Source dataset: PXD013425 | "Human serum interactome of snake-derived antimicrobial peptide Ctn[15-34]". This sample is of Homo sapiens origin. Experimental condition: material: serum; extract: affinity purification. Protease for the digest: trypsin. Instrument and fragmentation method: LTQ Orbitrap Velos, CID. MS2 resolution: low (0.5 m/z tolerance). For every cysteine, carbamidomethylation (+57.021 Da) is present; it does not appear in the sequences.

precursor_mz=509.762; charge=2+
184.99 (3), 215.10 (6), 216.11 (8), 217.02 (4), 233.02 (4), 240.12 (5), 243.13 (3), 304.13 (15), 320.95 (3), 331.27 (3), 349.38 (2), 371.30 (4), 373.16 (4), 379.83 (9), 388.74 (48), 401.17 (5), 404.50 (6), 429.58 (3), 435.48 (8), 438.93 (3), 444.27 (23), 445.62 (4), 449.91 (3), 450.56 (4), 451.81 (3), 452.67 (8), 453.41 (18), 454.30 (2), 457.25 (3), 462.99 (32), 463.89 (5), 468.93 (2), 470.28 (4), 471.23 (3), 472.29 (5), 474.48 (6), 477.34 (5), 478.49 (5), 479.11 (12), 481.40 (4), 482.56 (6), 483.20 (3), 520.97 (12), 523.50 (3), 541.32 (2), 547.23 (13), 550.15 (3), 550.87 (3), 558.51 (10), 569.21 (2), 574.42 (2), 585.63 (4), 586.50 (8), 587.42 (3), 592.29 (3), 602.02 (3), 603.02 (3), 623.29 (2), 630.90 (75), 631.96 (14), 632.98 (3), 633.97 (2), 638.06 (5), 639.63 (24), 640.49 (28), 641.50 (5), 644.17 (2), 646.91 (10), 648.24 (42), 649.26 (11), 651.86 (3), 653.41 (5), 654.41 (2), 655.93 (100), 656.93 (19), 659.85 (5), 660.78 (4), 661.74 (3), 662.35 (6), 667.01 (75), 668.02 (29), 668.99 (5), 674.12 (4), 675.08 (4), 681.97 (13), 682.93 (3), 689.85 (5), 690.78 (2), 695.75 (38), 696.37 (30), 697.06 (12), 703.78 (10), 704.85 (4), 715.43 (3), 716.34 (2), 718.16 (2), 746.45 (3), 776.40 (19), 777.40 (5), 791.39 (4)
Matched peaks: 304.13 = y2, 547.23 = y4, 648.24 = y5, 776.40 = y6, 388.74 = y6²⁺, 453.41 = y7²⁺, 243.13 = b2, 371.30 = b3, 472.29 = b4, 715.43 = b6, 379.83 = y6-H2O²⁺, 215.10 = a2, 444.27 = a4 or y7-H2O²⁺, 649.26 = y5 M+1, 777.40 = y6 M+1
First choice: IEKTNEER (99%)
Elemental formula: C41H71N13O17 | Explained intensity: 22% | Bonds covered: 5 of 7 | Precursor neutral mass: 1017.509 Da | Termini: one end was not made by the enzyme | Stretches of unproven order: N5-E6, E7-R8